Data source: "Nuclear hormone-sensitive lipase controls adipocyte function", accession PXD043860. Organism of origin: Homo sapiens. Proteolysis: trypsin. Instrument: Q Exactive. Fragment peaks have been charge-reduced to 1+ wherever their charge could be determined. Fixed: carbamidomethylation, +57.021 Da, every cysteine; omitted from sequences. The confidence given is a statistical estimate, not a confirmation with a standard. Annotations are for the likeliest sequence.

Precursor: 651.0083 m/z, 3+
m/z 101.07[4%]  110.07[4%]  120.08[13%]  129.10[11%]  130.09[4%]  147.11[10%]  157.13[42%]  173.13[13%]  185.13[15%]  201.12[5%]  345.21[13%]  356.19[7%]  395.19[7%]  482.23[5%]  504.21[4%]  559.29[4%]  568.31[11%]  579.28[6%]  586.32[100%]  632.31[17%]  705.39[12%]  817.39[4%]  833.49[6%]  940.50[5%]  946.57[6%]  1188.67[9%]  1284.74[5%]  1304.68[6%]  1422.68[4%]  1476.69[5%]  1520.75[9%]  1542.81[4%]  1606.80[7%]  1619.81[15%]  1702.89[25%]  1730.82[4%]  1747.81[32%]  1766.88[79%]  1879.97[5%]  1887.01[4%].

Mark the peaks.
  110.07 imm(H)
  120.08 imm(F)
  129.10 y1-18
  130.09 y1-17
  147.11 y1
  157.13 a2
  173.13 int VT-28
  185.13 b2
  201.12 int VT
  345.21 y3
  940.50 b8
  1304.68 y10
  1520.75 y12
  1542.81 b13-64
  1606.80 b13
  1619.81 y13
  1702.89 y14-64
  1766.88 y14
  1879.97 y15

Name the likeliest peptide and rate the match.
AIFVTDRHLYKM[+15.9949]DPTK
Confidence: 0.99

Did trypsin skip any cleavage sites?
2 missed: after R7 and K11.

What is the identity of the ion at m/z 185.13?
m/z 185.13 represents b2, namely the first 2 residues (AI), charge 1+.

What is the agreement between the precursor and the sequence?
The computed m/z is 651.0084; the error is therefore -0.1 ppm.